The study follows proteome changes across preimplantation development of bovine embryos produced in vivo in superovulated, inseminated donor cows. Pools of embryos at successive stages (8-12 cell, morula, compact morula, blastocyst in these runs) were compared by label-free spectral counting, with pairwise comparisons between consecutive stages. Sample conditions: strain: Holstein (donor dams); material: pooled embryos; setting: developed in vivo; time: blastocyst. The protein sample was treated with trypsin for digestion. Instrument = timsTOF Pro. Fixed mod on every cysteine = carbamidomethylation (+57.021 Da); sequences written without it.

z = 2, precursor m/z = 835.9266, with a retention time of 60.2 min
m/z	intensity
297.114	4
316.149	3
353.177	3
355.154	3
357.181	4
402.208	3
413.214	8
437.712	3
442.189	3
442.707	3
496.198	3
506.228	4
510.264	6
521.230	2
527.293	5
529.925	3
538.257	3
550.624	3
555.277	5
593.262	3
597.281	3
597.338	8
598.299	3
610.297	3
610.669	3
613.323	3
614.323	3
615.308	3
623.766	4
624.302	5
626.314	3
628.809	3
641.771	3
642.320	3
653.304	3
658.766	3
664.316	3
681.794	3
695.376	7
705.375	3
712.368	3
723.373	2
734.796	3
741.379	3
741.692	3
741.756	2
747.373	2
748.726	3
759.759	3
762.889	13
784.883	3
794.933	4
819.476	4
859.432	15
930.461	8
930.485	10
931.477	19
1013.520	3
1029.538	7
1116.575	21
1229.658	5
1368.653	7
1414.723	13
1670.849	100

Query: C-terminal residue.
The residue is arginine (R).

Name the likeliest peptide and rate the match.
- AGQQGLSVAFDLATHR - 99%

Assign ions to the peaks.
[(1670.849, "precursor"), (1116.575, "y10"), (859.432, "y7"), (762.889, "y14-H2O++"), (1414.723, "y13"), (930.485, "y8"), (597.338, "y5"), (413.214, "y3"), (1029.538, "y9"), (1229.658, "y11"), (624.302, "b7-H2O"), (555.277, "b6"), (712.368, "y6"), (538.257, "b6-NH3"), (741.379, "b8"), (614.323, "a7"), (642.320, "b7"), (723.373, "b8-H2O")]

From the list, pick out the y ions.
y3, y5, y6, y7, y8, y9, y10, y11 and y13.

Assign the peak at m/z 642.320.
The peak at m/z 642.320 belongs to b7, i.e. the first 7 residues (AGQQGLS), charge 1+.